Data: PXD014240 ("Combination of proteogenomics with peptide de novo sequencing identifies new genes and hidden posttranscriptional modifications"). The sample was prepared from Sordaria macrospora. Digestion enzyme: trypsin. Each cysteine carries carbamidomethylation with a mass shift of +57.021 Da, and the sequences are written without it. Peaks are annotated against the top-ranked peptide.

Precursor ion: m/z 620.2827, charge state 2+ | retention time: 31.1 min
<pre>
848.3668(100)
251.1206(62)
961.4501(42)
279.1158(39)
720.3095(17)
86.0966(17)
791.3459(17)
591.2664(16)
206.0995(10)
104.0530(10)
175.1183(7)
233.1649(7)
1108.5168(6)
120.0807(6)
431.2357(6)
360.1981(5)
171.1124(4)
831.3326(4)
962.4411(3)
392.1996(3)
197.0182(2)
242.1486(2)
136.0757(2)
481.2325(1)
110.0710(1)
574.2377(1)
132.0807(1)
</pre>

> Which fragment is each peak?
y1 (175.1183), y3 (360.1981), y4 (431.2357), y5 (591.2664), y6 (720.3095), y7 (791.3459), y8 (848.3668), y9 (961.4501), y9^2 (481.2325), y10 (1108.5168), b2 (279.1158), b3 (392.1996), y5-NH3 (574.2377), y8-NH3 (831.3326), a2 (251.1206), internal IG (171.1124), internal IGA (242.1486), immonium L/I (86.0966), immonium M (104.0530), immonium F (120.0807)

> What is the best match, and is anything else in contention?
MFIGAECAGQR
Confidence: 99%